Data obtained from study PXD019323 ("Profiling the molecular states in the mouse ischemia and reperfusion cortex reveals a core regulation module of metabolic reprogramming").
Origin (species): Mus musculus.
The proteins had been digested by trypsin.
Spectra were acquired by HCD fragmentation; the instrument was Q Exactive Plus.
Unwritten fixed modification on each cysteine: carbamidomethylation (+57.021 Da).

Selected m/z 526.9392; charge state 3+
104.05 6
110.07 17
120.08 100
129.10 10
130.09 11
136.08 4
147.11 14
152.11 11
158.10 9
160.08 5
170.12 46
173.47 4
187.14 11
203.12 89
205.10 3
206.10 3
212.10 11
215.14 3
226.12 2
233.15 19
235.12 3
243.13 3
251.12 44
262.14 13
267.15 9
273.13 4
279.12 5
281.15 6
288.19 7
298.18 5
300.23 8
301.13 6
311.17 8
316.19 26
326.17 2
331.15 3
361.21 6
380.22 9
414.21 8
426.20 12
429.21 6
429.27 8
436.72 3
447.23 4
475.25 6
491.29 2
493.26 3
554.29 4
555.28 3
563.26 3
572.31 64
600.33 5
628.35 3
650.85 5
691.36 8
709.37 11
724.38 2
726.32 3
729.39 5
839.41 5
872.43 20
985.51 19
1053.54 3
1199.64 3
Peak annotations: imm. F at 120.08, y5 at 572.31, a2 at 251.12, internal-TK[hydroxyisobutyryl] at 316.19, y7 at 872.43, y8 at 985.51, imm. H at 110.07, y1 at 147.11, y2 at 262.14, internal-PNVD at 426.20, internal-PN at 212.10, y1-NH3 at 130.09, y6 at 709.37, y1-H2O at 129.10, y6-H2O at 691.36, internal-PNV at 311.17, internal-TK[hydroxyisobutyryl]I at 429.27, internal-IYH at 414.21, internal-TK[hydroxyisobutyryl]-CO at 288.19, internal-MTK[hydroxyisobutyryl]-H2O at 429.21, imm. M at 104.05, internal-YH at 301.13, y3 at 361.21, y4 at 475.25, y9 2+ at 600.33, b2 at 279.12, internal-TK[hydroxyisobutyryl]-H2O at 298.18, y10 2+ at 650.85, imm. Y at 136.08, y5-H2O at 554.29, internal-MTK[hydroxyisobutyryl] at 447.23, internal-YH-CO at 273.13, y8 2+ at 493.26, internal-HP at 235.12, y9 at 1199.64, y7 2+ at 436.72, internal-K[hydroxyisobutyryl]IYH at 628.35, y5-NH3 at 555.28, internal-K[hydroxyisobutyryl]IY at 491.29
First choice: FMTK[hydroxyisobutyryl]IYHPNVDK (confidence 90%)
Formula: C73H111N17O20S
Monoisotopic mass: 1577.7912 Da
Precursor error: +2.9 ppm
Backbone bonds with an ion: 10 of 11
Source protein: Ubiquitin-conjugating enzyme E2 N (Ube2n, P61089)
Residues: 71-82
Organism: Mus musculus
Observed mass: 1577.796 Da
Residues whose order the peaks leave open: F1-M2